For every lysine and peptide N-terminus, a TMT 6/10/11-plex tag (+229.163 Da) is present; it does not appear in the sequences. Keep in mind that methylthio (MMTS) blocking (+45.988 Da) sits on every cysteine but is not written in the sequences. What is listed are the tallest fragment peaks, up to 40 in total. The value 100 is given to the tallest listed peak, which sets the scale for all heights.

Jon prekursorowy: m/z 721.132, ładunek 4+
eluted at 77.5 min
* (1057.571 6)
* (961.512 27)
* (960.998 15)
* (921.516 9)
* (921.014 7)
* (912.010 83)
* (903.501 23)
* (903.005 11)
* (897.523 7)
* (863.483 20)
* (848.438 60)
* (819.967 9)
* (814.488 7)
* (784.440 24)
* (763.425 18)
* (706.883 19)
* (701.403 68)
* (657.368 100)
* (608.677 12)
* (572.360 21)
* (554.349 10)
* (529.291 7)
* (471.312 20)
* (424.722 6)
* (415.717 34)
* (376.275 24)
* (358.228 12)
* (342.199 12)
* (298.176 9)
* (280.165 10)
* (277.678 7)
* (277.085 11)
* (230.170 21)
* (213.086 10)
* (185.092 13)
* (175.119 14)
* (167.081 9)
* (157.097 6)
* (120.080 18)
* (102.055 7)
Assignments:
immonium E	102.055
int PS-CO	157.097
int PS-H2O	167.081
y1	175.119
int PS	185.092
intact tag	230.170
int EM[Oxidation]	277.085
int LPS-H2O	280.165
int LPS	298.176
b1	358.228
b2	471.312
y10-H3PO4 2+	529.291
b3-H2O	554.349
b3	572.360
b4	701.403
y13-H3PO4 2+	706.883
y14-H3PO4 2+	763.425
b5-CH4SO	784.440
y7-H3PO4	814.488
y15-H3PO4 2+	819.967
b5	848.438
y16-H3PO4 2+	863.483
b6-CH4SO	897.523
y17-H3PO4 2+	912.010
y17 2+	960.998
y10-H3PO4	1057.571
Possible identities:
* QLTEM[Oxidation]LPSILNQLGADS[Phospho]LTSLRR | uncertain, 40%
* QLTEM[Oxidation]LPSILNQLGADSLTS[Phospho]LRR | uncertain, 40%
* QLTEM[Oxidation]LPSILNQLGADSLT[Phospho]SLRR | outside chance, 20%
The peaks do not settle the modification site.
Protein's organism: Mus musculus
Neutral mass: 2880.499 Da

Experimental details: The sample analysed here came from Mus musculus. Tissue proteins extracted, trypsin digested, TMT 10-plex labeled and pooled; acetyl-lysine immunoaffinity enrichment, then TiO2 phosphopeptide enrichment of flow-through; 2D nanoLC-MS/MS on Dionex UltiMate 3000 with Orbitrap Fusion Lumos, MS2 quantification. Experimental condition: strain: C57BL/6J; material: quadriceps muscle; extract: TiO2 phosphopeptide enrichment (acetyl-lysine flow-through); sex: female; mixed groups: young, aged, aged + Corylin, pooled reference. The protein sample was treated with trypsin for digestion. The instrument in this experiment was Orbitrap Fusion Lumos.